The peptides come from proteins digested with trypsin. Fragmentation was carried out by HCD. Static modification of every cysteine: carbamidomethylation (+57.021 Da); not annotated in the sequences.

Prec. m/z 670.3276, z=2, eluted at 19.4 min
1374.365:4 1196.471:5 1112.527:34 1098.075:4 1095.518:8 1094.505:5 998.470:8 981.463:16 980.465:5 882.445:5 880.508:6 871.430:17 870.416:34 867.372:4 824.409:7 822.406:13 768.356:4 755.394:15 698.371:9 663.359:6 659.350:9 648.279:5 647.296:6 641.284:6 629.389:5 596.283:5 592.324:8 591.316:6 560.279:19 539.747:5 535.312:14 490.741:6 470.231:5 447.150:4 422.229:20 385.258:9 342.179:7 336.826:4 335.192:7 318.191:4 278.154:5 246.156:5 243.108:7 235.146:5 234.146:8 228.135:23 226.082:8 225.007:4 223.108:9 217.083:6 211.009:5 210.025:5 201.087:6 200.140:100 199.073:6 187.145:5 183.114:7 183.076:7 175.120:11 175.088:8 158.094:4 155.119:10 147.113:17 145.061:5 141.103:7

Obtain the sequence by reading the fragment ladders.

Taking the precursor at m/z 670.3276 with its charge of 2+, we get a neutral mass of 1338.641 Da.

We read the y series from the C-terminus, starting from water plus a proton (19.018):
y1 147.113: +128.095 = K
y2 234.146: +87.033 = S
y3 335.192: +101.046 = T
y4 422.229: +87.037 = S
y5 535.312: +113.083 = L/I
y6 698.371: +163.059 = Y
y7 755.394: +57.023 = G
y8 870.416: +115.022 = a gap consistent with D
y9 998.470: +128.054 = Q
y10 1112.527: +114.057 = N
From the final y ion to the whole peptide (MH+): 227.12 = possibly A + R, or L/I + N, or Q + V (order not shown)

b series, reading in from the N-terminus, initial value a proton (1.007):
b2 228.135: +227.128 = possibly A + R, or L/I + N, or Q + V (order not shown)
b3 342.179: +114.044 = N
b4 470.231: +128.052 = Q

From these steps alone: {227.128}NQ{115.022}GYLSTSK. Any L could be I.

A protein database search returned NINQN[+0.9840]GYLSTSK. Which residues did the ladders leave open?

227.128 Da is NI, whose residues add up to 227.127.
115.022 Da is N[+0.9840], whose residues add up to 115.027.
Total: 1338.642 Da calculated, 1338.641 Da from the precursor.

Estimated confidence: 99%
Annotation: 147.113: y1 | 234.146: y2 | 335.192: y3 | 422.229: y4 | 535.312: y5 | 698.371: y6 | 755.394: y7 | 870.416: y8 | 998.470: y9 | 1112.527: y10 | 228.135: b2 | 342.179: b3 | 470.231: b4 | 980.465: y9-H2O | 981.463: y9-NH3 | 490.741: y9-H2O²⁺ | 1094.505: y10-H2O | 200.140: a2 | 243.108: NQ internal